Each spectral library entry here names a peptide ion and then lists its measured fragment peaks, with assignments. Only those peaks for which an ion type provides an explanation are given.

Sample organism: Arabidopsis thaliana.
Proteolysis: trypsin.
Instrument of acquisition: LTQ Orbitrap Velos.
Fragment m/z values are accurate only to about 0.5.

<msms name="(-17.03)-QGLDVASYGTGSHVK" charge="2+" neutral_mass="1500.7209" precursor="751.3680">
<mass_to_charge>246.20 254.23 282.11 379.14 380.14 383.25 397.10 398.15 468.24 470.26 496.24 497.27 527.30 544.48 553.37 567.27 568.34 610.91 636.35 654.36 685.36 686.31 742.16 799.38 848.37 849.41 874.36 935.43 936.45 1006.50 1007.52 1087.59 1101.55 1238.53 1256.65 1257.58 1355.65 1356.55</mass_to_charge>
<intensity>42 21 75 22 27 26 500 104 317 48 595 93 117 183 344 395 86 120 96 123 722 180 999 94 391 210 83 877 345 710 350 55 26 51 77 44 102 108</intensity>
<ann>"y2" "a3" "b3" "b4-H2O" "b4-NH3" "y3" "b4" "b4 13C" "y9(2+) or a5" "y4" "b5" "b5 13C" "y5" "y11-H2O(2+)" "y11(2+)" "b6" "b6 13C" "y12(2+)" "b7-H2O" "b7" "y7" "y7 13C" "prec-H2O(2+)" "b8-H2O" "y8" "y8 13C" "b9" "y9" "y9 13C" "y10" "y10 13C" "y11-H2O" "b12-H2O" "b13-H2O" "b13" "b13 13C" "b14" "b14 13C"</ann>
</msms>
Certainty: 99%

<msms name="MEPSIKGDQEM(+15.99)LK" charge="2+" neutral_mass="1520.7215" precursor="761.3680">
<mass_to_charge>417.27 536.19 664.26 743.57 752.62 841.48 858.39 969.48 970.40 986.64 1098.57 1099.77 1115.61 1116.63 1245.63 1375.70</mass_to_charge>
<intensity>84 208 49 348 999 48 235 46 24 115 36 21 82 73 28 35</intensity>
<ann>"a4" "y4" "y5" "b7" "prec-H2O(2+)" "b8-NH3" "b8" "b9-NH3" "b9-NH3 13C" "b9" "b10-NH3" "b10-NH3 13C" "b10" "b10 13C" "b11-NH3" "b12"</ann>
</msms>
Certainty: 99%

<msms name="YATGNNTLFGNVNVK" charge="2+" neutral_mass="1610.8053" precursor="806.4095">
<mass_to_charge>336.12 343.33 360.33 361.26 459.31 490.26 573.36 604.43 613.35 630.33 631.44 680.72 689.49 705.35 777.40 778.48 797.56 890.58 891.47 964.40 965.54 982.45 991.70 992.65 1105.70 1106.68 1153.45 1219.82 1234.76 1235.63 1236.64 1252.72 1377.81 1465.76 1466.73</mass_to_charge>
<intensity>22 27 94 14 36 27 52 41 30 379 99 132 498 79 455 249 999 181 122 78 104 50 125 95 105 56 48 27 42 48 43 52 58 46 52</intensity>
<ann>"b3" "y3-NH3" "y3" "y3 13C" "y4" "b5-NH3" "y5" "b6-NH3" "y6-NH3" "y6" "y6 13C" "y13-H2O(2+)" "y13(2+)" "b7-NH3" "y7" "y7 13C" "prec-H2O(2+)" "y8" "y8 13C" "b9-H2O" "b9-NH3" "b9" "y9" "y9 13C" "y10" "y10 13C" "b11" "y11" "b12-H2O" "b12-NH3" "b12-NH3 13C" "b12" "y13" "b14" "b14 13C"</ann>
</msms>
Certainty: 99%